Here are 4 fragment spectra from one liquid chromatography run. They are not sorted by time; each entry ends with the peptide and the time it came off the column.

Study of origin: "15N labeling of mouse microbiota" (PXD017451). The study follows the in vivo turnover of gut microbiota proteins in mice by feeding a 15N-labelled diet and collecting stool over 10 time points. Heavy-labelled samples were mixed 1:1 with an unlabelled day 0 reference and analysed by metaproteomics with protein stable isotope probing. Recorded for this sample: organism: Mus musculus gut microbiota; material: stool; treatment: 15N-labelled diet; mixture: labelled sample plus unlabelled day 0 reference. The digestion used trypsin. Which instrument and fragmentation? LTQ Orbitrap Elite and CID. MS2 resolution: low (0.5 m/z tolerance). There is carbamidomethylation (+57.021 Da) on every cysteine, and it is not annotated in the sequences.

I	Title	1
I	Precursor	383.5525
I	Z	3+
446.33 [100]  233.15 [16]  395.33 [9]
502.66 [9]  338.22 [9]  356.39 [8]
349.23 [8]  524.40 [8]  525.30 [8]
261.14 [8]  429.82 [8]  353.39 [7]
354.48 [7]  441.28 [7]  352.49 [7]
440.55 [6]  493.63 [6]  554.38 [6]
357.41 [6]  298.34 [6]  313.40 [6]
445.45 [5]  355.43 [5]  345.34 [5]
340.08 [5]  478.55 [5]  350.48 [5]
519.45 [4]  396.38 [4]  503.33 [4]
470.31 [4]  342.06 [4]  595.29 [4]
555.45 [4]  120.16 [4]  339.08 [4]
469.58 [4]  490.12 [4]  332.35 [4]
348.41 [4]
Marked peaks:
395.33 → y3
441.28 → b4
446.33 → y8²⁺
502.66 → y9-NH3²⁺
524.40 → y4
554.38 → b5
595.29 → y5
Possible peptides:
1) KQAIIAEYGR, strong
Elution time: 20.6 minutes

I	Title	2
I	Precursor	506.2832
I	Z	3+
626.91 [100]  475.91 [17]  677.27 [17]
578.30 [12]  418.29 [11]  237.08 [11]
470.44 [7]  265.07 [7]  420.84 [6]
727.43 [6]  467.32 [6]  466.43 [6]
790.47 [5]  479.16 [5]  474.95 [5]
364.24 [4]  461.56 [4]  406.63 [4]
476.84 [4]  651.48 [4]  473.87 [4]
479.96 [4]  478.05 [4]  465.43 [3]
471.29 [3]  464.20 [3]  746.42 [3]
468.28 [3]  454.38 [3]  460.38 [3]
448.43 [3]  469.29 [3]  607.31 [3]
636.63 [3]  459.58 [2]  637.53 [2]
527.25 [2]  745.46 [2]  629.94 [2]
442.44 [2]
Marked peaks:
364.24 → b6²⁺
420.84 → b7²⁺
464.20 → y3
470.44 → b8²⁺
578.30 → y4
677.27 → y5
727.43 → b6
790.47 → y6
Possible peptides:
1) KLTQQQLVNMWK, very strong
Elution time: 53.3 minutes

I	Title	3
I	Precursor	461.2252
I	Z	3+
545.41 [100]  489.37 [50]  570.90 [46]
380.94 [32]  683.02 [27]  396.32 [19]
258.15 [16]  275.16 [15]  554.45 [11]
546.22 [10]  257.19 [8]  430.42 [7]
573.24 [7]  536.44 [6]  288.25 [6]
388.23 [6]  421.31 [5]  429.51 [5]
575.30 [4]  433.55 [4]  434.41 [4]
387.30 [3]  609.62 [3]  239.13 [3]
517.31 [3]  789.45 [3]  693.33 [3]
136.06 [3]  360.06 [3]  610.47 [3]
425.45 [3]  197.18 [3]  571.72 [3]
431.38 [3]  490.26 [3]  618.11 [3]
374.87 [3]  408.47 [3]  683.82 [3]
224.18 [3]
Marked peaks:
136.06 → immonium Y
224.18 → b2-H2O
257.19 → y2-H2O
258.15 → y2-NH3
275.16 → y2
380.94 → y10³⁺
396.32 → y7²⁺
489.37 → y9²⁺
545.41 → b10-H2O²⁺
554.45 → b10²⁺
570.90 → y10²⁺
573.24 → b5-H2O
575.30 → y5
Possible peptides:
1) QLYGESEGKDQK, very strong
Elution time: 7.5 minutes

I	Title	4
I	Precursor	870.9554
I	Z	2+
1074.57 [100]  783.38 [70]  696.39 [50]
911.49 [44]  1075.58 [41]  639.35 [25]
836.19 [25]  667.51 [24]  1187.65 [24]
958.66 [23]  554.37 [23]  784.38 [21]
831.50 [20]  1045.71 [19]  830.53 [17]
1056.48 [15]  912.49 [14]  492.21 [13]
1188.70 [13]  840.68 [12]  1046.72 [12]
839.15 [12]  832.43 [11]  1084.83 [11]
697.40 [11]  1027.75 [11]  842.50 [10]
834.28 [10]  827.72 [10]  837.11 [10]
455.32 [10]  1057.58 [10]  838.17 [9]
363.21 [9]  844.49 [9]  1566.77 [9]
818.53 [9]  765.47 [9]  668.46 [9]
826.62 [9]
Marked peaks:
363.21 → y3
492.21 → y4
554.37 → b5
639.35 → y5
667.51 → b6
668.46 → b6 13C
696.39 → y6
697.40 → y6 13C
765.47 → y7-H2O
783.38 → y7
784.38 → y7 13C
830.53 → b7
911.49 → y8
912.49 → y8 13C
958.66 → b8
1045.71 → b9
1046.72 → b9 13C
1056.48 → y9-H2O
1057.58 → y9-H2O 13C
1074.57 → y9
1075.58 → y9 13C
1187.65 → y10
1188.70 → y10 13C
1566.77 → b14
Possible peptides:
1) LIVDLIYQSGFEGMR, very strong
Elution time: 86.3 minutes